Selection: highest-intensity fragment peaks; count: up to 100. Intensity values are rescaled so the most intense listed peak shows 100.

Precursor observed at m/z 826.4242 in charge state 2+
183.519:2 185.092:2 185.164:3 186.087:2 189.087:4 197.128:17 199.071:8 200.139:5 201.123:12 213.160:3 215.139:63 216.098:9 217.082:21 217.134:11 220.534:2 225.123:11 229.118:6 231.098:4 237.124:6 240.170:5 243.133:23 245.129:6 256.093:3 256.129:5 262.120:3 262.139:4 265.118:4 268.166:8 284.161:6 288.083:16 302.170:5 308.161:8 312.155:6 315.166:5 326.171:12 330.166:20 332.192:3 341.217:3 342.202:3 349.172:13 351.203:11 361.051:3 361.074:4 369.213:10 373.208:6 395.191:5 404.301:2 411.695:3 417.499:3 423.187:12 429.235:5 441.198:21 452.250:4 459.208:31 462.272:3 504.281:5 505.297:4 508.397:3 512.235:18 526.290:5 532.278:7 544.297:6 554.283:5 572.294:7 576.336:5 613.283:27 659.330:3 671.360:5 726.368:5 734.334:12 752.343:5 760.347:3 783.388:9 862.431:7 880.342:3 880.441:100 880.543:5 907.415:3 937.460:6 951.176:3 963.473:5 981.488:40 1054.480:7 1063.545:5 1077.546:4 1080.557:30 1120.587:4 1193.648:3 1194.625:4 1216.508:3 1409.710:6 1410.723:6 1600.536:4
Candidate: EITDIVTPGITYSDK [99%]
Modifications: none; Elemental formula: C73H118N16O27; Theoretical neutral mass: 1650.8352 Da; Mass error: -0.8 ppm; Intensity explained: 68%; Backbone bonds with an ion: 11 of 14; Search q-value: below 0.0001; From protein: DNA mismatch repair protein MutS (mutS, Q8KCC0); Protein positions: 111-125
Peak labels:
y2: 262.139
y3: 349.172
y4: 512.235
y5: 613.283
y6: 726.368
y7: 783.388
y8: 880.441
y9: 981.488
y10: 1080.557
y11: 1193.648
y13: 1409.710
b2: 243.133
b4: 459.208
b5: 572.294
b6: 671.360
y8-H2O: 862.431
y9-H2O: 963.473
b2-H2O: 225.123
b3-H2O: 326.171
b4-H2O: 441.198
b5-H2O: 554.283
a2: 215.139
a5: 544.297
int. IV-CO: 185.164
int. TD-CO: 189.087
int. TD-H2O: 199.071
int. VT: 201.123
int. IV: 213.160
int. TD: 217.082
int. DI: 229.118
int. TY-CO: 237.124
int. TPG: 256.129
int. TY: 265.118
int. PGI: 268.166
int. ITD-H2O: 312.155
int. ITD: 330.166
int. TPGI: 369.213
int. TDIV: 429.235
int. PGITY: 532.278
y13 isotope: 1410.723
Likely interfering peptide: SQGDIVFFDASNPEK (2+, m/z 827.39): b2 216.098, y3 373.208, y7 760.347, y8 907.415, y9 1054.480

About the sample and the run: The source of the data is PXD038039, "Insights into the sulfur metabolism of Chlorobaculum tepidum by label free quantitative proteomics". Biological source: Chlorobaculum tepidum TLS. Sample details: material: whole cell lysate; time: 40 hours post incubation. The digestion used trypsin. Method used for fragmentation: HCD.